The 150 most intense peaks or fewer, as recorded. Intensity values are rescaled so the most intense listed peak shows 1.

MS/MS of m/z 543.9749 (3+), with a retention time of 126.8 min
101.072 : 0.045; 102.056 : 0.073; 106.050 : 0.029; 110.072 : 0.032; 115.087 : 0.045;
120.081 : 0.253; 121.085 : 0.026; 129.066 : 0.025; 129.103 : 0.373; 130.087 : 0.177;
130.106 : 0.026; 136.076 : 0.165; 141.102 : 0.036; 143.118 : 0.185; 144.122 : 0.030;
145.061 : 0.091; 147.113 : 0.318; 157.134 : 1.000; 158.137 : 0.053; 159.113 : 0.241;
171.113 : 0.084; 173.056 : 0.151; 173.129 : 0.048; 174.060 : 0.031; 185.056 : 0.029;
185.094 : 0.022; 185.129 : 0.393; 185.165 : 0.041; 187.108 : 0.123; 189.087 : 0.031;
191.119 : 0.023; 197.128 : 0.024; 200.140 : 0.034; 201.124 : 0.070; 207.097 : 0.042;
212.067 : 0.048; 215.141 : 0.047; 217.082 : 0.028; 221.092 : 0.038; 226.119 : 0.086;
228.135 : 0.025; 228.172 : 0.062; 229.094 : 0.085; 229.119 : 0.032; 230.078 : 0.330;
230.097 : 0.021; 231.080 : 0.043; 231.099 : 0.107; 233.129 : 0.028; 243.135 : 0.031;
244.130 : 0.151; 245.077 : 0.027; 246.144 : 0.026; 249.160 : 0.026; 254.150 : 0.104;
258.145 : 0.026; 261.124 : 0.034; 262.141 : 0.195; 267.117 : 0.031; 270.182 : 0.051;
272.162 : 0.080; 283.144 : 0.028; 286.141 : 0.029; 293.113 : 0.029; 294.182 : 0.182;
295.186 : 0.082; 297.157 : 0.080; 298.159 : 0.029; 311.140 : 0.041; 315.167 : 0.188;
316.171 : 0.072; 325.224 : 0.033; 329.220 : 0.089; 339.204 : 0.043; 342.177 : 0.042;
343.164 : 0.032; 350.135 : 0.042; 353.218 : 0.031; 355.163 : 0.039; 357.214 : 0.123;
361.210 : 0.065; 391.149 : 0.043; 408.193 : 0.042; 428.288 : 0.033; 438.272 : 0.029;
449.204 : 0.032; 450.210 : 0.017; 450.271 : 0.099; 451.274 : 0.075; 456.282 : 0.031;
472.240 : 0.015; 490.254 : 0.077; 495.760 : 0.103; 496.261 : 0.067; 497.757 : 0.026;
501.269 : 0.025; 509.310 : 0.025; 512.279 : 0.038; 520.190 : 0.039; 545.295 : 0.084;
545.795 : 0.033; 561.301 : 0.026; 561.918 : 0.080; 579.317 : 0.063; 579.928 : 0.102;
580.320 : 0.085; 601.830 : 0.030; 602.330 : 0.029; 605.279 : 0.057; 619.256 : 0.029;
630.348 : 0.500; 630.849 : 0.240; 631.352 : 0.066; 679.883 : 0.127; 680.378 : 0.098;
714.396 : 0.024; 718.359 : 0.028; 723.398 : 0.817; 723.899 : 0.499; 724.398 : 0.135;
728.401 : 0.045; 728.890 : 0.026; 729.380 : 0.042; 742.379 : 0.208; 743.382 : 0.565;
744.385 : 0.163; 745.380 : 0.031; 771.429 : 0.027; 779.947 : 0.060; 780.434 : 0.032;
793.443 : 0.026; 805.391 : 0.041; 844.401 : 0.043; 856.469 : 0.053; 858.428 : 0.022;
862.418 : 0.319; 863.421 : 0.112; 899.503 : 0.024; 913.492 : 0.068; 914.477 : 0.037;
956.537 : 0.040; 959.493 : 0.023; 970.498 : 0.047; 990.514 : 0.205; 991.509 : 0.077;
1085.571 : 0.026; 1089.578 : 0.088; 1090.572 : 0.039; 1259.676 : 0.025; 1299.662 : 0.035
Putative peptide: ALSVGLVKGSIDEVDK, probability 99%
Modified residues: none | Elemental formula: C71H124N18O25 | Error: +2.7 ppm | Share of listed intensity explained: 58% | Bond coverage: 14 of 15 | Protein: 26S proteasome non-ATPase regulatory subunit 13 (PSMD13, Q9UNM6) | Position in protein: 314-329 | Observed mass: 1628.903 Da
Fragment ions:
- imm E, 102.056
- y1-H2O, 129.103
- y1-NH3, 130.087
- y1-H2O isotope, 130.106
- int. GL-CO, 143.118
- int. GL-CO isotope, 144.122
- int. GS, 145.061
- y1, 147.113
- a2, 157.134
- a2 isotope, 158.137
- int. SV-CO, 159.113
- int. GL, 171.113
- int. LS-CO, 173.129
- b2, 185.129
- int. SV, 187.108
- int. LS, 201.124
- int. DE-CO, 217.082
- int. VK, 228.172
- int. ID, 229.119
- y2-H2O, 244.130
- int. DE, 245.077
- b3-H2O, 254.150
- int. GSI, 258.145
- y2, 262.141
- int. VGL, 270.182
- b3, 272.162
- b4-H2O, 353.218
- int. LSVG, 357.214
- y3, 361.210
- y4-H2O, 472.240
- y4, 490.254
- y9^2, 495.760
- y9^2 isotope, 496.261
- y5, 605.279
- y12^2, 630.348
- y12^2 isotope, 630.849
- y12^2 2nd isotope, 631.352
- y13^2, 679.883
- y13^2 isotope, 680.378
- y14-H2O^2, 714.396
- y6, 718.359
- y14^2, 723.398
- y14^2 isotope, 723.899
- y14^2 2nd isotope, 724.398
- y15-NH3^2, 771.429
- y15^2, 779.947
- y7, 805.391
- y8-H2O, 844.401
- y8, 862.418
- y8 isotope, 863.421
- y9, 990.514
- y9 isotope, 991.509
- y10, 1089.578
- y10 isotope, 1090.572

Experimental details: Source organism: Homo sapiens. Sample conditions: material: colorectal tissue, microdissected cells (FFPE); clinical group: adenoma. The digest was prepared with trypsin. Fragmentation by HCD.